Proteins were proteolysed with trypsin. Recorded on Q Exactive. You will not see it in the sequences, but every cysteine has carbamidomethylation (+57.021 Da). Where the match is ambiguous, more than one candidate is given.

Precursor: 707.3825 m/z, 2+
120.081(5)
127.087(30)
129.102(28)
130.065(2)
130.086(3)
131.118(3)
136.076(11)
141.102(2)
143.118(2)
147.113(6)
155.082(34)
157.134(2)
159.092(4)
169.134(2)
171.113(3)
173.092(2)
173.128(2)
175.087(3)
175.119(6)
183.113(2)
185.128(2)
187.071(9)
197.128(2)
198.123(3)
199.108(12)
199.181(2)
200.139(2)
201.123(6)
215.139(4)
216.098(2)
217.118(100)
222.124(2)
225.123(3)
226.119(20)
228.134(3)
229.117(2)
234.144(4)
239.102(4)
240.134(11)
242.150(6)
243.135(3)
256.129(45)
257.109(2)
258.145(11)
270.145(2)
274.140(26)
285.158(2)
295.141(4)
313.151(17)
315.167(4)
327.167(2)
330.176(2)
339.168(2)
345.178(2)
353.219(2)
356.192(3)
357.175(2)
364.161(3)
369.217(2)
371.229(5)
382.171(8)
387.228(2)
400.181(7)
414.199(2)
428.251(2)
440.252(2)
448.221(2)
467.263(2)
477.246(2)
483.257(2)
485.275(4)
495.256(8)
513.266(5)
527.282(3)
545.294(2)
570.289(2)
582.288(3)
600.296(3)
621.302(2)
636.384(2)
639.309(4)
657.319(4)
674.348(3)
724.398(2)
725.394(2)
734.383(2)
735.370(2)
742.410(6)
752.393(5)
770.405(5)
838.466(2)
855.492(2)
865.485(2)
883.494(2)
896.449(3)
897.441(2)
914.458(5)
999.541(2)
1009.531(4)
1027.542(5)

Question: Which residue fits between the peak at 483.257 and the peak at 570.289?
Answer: Delta = 87.032; match: serine (S) (residue mass 87.032).

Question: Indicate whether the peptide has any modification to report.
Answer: No modifications to list.

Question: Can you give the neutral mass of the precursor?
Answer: 1412.750 Da, where the mass equals 2 times (m/z − 1.00728).

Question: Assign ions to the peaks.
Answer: 217.118 is y2 +PT | 274.140 is y3 +G | 387.228 is y4 +L | 258.145 is b2 +EK | 483.257 is b4 +PQ | 570.289 is b5 +S | 657.319 is b6 +S | 770.405 is b7 +I | 914.458 is b9 +SG | 1027.542 is b10 +L | 199.108 is y2-H2O | 256.129 is y3-H2O | 369.217 is y4-H2O | 240.134 is b2-H2O | 639.309 is b6-H2O | 752.393 is b7-H2O | 896.449 is b9-H2O | 1009.531 is b10-H2O | 742.410 is a7 | 999.541 is a10 | 127.087 is int GP-CO | 143.118 is int GL-CO | 155.082 is int GP | 171.113 is int GL | 173.128 is int SI-CO | 183.113 is int SI-H2O | 198.123 is int PQ-CO | 201.123 is int SI | 216.098 is int QS | 226.119 is int PQ | 295.141 is int PQS-H2O | 313.151 is int PQS | 345.178 is int SISG | 371.229 is int ISGL | 400.181 is int PQSS | 513.266 is int PQSSI | 600.296 is int PQSSIS

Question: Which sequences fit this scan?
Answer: EKPQSSISGLLGPT (prob. 0.99)

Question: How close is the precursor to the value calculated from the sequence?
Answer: Computed m/z 707.3828, giving -0.5 ppm error.

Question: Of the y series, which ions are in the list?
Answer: y2, y3 and y4.

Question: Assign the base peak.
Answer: Identity of m/z 217.118: y2 - the last 2 residues (PT), charge 1+.